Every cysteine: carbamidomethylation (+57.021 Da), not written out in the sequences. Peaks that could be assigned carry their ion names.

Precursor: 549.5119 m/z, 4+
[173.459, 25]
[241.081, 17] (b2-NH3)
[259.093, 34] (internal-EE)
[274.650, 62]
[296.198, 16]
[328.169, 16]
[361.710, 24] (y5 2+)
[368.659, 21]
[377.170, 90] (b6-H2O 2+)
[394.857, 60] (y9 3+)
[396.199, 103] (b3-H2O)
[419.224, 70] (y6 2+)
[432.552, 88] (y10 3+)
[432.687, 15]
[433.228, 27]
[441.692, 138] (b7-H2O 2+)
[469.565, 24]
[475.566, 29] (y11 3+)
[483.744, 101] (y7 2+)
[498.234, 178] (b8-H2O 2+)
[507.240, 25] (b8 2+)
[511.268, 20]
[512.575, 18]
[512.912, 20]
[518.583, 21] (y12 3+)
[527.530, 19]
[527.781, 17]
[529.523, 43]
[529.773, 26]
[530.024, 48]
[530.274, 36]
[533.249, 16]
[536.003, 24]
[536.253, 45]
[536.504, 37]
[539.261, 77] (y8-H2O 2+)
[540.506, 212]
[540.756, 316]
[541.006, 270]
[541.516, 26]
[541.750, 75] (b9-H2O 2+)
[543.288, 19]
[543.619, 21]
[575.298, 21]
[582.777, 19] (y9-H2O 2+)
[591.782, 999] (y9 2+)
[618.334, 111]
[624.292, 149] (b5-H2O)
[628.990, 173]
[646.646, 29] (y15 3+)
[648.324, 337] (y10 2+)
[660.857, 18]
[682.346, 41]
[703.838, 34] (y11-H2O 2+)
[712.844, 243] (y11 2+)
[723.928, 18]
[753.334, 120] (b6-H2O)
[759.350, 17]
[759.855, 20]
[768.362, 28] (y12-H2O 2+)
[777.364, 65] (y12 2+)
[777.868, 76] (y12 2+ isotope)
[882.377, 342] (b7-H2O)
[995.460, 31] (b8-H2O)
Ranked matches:
- EQRPMEELSEEDRFMLR: 0.99
Modifications: none; Chemical formula: C91H147N27O32S2; Calculated monoisotopic mass: 2194.0147 Da; Mass error: +1.7 ppm; Intensity explained: 66%; Neutral mass: 2194.018 Da

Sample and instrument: Sample from Mus musculus. Sample conditions: run type: fraction series; strain: C57BL/6; material: hippocampus; extract: synaptosome fraction; treatment: DSSO cross-linking; fraction: SCX fraction 19. Peptides were generated by digestion with trypsin. Mass spectrometer: LTQ Orbitrap Elite. Fragmentation method: CID.